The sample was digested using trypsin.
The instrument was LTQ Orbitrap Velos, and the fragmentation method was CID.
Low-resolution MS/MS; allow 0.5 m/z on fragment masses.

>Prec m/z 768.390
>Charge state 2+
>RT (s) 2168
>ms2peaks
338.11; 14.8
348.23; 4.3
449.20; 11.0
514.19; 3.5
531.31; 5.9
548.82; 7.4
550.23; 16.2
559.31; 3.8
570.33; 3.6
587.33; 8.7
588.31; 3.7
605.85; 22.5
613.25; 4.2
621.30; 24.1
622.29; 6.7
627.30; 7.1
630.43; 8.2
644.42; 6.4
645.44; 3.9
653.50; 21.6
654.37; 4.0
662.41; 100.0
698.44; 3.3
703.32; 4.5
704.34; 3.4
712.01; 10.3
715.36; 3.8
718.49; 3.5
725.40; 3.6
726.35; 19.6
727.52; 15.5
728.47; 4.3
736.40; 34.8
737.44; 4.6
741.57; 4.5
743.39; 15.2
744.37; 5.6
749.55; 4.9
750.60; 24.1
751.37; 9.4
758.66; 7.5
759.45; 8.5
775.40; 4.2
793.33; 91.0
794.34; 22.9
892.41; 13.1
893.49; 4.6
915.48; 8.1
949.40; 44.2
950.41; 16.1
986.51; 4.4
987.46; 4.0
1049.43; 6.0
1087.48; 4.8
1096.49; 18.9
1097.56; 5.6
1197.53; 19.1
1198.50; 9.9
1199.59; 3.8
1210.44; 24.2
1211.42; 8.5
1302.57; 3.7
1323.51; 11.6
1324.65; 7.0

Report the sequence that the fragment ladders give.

The precursor at m/z 768.390, charge 2+, has a neutral mass of 1534.765 Da.

y series, reading in from the C-terminus, initial value water plus a proton (19.018):
y ion 348.23: +329.21 = residues left unassigned
y ion 449.20: +100.97 = T
y ion 550.23: +101.03 = T
y ion 621.30: +71.07 = A
y ion 736.40: +115.10 = D
y ion 793.33: +56.93 = G
y ion 892.41: +99.08 = V
y ion 949.40: +56.99 = G
y ion 1096.49: +147.09 = a mass that would fit F, or M(+15.99)
y ion 1210.44: +113.95 = N
y ion 1323.51: +113.07 = L/I
The last y ion falls 212.26 short of MH+, which corresponds to a gap that fits D + P, or L/I + V (order open)

The b series goes from the N-terminus, and its starting value is a proton (1.007):
b ion 587.33: +586.32 = residues left unassigned
b ion 644.42: +57.09 = G
b ion 743.39: +98.97 = V
b ion 915.48: +172.09 = a gap that fits A + T, or D + G (order open)
b ion 986.51: +71.03 = A
b ion 1087.48: +100.97 = T
b ion 1302.57: +215.09 = a gap that fits K/Q + S, or N + T (order open)
Delta mass, final b ion to full peptide (MH+ minus water): 215.19 = a gap that fits K/Q + S, or N + T (order open)

The complement of y 348.23 lies 114.02 from b 1302.57: N

From these steps alone: [212.26]LN[147.09]GVGDATTN[215.19]. Read L as L or I.

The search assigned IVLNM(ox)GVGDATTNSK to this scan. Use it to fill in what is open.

Gap 212.26 -> IV (212.152)
Gap 147.09 -> M(ox) (147.035)
Gap 215.19 -> SK (215.127)
The peptide's calculated mass is 1534.766 Da.

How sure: near certain
Peak annotations: 662.41 (y13 2+); 793.33 (y8); 949.40 (y10); 736.40 (y7); 1210.44 (y12); 621.30 (y6); 794.34 (y8 M+1); 605.85 (y12 2+); 653.50 (y13-H2O 2+); 726.35 (b7-NH3); 1096.49 (y11); 550.23 (y5); 950.41 (y10 M+1); 743.39 (b7); 892.41 (y9); 1323.51 (y13); 449.20 (y4); 712.01 (y14 2+); 587.33 (b5); 1211.42 (y12 M+1); 759.45 (prec-H2O 2+); 915.48 (b9); 548.82 (y11 2+); 627.30 (b6-NH3); 1324.65 (y13 M+1); 622.29 (y6 M+1); 644.42 (b6); 744.37 (b7 M+1); 1097.56 (y11 M+1); 1087.48 (b11); 893.49 (y9 M+1); 737.44 (y7 M+1); 986.51 (b10); 348.23 (y3); 775.40 (y8-H2O); 715.36 (a7); 559.31 (a5); 1302.57 (b13); 588.31 (b5 M+1); 570.33 (b5-NH3); 725.40 (b7-H2O)